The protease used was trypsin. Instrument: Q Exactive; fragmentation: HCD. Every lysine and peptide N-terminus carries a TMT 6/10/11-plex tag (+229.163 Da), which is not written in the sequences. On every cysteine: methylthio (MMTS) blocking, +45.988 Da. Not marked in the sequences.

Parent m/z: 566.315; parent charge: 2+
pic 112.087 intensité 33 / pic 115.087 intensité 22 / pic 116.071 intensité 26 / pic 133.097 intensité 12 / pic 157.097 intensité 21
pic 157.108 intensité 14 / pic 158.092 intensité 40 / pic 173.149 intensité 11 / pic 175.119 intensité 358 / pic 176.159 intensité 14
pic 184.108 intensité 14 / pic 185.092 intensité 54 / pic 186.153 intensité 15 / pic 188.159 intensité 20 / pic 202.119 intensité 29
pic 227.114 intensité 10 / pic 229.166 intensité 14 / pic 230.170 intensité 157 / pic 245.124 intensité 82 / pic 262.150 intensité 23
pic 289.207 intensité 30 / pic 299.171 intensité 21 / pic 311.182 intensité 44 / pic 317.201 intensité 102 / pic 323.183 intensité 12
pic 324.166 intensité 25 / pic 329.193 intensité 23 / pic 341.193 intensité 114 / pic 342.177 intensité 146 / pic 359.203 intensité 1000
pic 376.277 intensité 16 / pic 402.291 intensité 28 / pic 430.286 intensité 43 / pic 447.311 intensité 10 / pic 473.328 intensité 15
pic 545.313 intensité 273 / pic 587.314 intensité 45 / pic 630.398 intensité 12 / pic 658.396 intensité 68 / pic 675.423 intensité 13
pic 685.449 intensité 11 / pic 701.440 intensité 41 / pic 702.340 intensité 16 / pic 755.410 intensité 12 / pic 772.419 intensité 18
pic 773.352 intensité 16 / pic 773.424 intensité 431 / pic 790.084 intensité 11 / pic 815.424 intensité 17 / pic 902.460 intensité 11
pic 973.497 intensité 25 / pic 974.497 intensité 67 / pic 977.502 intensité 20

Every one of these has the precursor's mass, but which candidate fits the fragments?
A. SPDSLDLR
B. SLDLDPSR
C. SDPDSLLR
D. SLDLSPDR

Option B. Matched b and y ions stand at 3 for A, 11 for B, 3 for C and 8 for D.

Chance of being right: 0.99
What each peak is: 175.119 y1 +R | 262.150 y2 +S | 359.203 y3 +P | 587.314 y5 +LD | 702.340 y6 +D | 815.424 y7 +L | 317.201 b1 +S | 430.286 b2 +L | 545.313 b3 +D | 658.396 b4 +L | 773.424 b5 +D | 157.108 y1-H2O | 158.092 y1-NH3 | 245.124 y2-NH3 | 341.193 y3-H2O | 342.177 y3-NH3 | 755.410 b5-H2O | 289.207 a1 | 402.291 a2 | 630.398 a4 | 157.097 internal PS-CO | 185.092 internal PS | 112.087 Imm-R-NH3 | 230.170 cleaved tag